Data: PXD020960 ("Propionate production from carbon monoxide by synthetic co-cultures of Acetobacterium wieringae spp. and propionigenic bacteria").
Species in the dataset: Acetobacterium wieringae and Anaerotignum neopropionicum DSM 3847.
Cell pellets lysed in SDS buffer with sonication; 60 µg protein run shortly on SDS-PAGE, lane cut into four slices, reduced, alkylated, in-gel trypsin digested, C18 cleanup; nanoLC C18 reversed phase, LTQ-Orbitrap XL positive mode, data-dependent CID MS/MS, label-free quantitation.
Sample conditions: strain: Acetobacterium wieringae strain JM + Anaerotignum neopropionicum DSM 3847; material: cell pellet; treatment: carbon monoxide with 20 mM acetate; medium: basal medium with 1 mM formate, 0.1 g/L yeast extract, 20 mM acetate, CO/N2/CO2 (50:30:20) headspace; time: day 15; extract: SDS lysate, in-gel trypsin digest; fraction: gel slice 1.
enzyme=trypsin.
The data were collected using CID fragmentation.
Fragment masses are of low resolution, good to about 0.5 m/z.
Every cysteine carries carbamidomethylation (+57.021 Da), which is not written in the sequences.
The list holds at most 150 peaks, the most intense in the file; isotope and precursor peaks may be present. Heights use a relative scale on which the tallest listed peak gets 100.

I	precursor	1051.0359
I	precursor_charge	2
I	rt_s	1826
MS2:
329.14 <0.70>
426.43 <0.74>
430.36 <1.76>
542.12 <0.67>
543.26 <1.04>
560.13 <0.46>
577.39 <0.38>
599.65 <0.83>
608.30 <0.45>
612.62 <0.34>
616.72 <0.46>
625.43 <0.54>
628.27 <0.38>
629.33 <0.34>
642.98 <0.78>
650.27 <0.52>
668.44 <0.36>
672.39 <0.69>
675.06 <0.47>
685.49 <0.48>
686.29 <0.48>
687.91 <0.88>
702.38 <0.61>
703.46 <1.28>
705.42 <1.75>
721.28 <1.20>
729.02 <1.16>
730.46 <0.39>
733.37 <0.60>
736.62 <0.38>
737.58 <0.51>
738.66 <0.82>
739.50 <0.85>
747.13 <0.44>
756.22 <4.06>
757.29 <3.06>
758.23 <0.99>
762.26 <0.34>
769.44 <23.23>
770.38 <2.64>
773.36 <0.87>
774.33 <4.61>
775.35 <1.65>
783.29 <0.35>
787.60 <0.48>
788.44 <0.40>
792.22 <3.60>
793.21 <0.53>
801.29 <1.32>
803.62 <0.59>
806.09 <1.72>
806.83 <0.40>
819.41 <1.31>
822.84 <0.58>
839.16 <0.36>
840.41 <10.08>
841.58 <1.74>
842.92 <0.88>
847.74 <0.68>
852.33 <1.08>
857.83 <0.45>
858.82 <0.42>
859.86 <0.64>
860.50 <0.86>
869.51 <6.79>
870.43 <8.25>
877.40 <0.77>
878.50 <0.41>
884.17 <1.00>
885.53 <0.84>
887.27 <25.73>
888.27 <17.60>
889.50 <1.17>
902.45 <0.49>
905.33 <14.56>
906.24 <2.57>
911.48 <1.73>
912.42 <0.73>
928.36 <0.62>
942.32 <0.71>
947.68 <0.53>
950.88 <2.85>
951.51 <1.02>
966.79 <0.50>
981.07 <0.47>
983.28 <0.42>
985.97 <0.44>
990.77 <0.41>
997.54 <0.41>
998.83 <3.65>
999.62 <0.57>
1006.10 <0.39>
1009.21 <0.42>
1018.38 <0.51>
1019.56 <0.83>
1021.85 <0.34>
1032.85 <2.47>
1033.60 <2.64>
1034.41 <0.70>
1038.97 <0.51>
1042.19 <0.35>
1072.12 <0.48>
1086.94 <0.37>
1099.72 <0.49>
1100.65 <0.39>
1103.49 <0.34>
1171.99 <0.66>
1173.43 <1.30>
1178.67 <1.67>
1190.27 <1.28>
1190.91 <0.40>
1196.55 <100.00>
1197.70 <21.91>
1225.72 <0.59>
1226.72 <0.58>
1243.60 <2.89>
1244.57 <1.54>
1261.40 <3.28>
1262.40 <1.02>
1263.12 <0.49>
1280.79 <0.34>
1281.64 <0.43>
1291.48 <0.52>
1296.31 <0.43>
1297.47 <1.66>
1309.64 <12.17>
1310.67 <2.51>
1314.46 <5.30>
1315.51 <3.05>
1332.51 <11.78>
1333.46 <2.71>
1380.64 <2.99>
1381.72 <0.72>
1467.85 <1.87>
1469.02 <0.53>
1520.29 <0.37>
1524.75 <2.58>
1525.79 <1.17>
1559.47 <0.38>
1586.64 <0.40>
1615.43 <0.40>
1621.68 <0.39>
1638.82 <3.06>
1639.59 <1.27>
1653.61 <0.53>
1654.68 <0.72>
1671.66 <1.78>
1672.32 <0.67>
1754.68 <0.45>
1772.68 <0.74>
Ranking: {"TVYVNGSAIPTSAAPEITN[Ammonia-loss]GR": "tentative"}
Precursor neutral mass: 2100.057 Da
Peak labels: y12 (1196.55) | b9-H2O (887.27) | y7 (769.44) | y12 M+1 (1197.70) | b9 (905.33) | y13 (1309.64) | b14 (1332.51) | y8 (840.41) | y18++ (869.51) | b14-H2O (1314.46) | b8-H2O (774.33) | b8 (792.22) | b13 (1261.40) | y17 (1638.82) | y14 (1380.64) | b13-H2O (1243.60) | y19++ (950.88) | b14 M+1 (1333.46) | y7 M+1 (770.38) | y16 (1524.75) | b9 M+1 (906.24) | y13 M+1 (1310.67) | y8 M+1 (841.58) | y16 M+1 (1525.79) | b13 M+1 (1262.40) | y14 M+1 (1381.72) | b8 M+1 (793.21)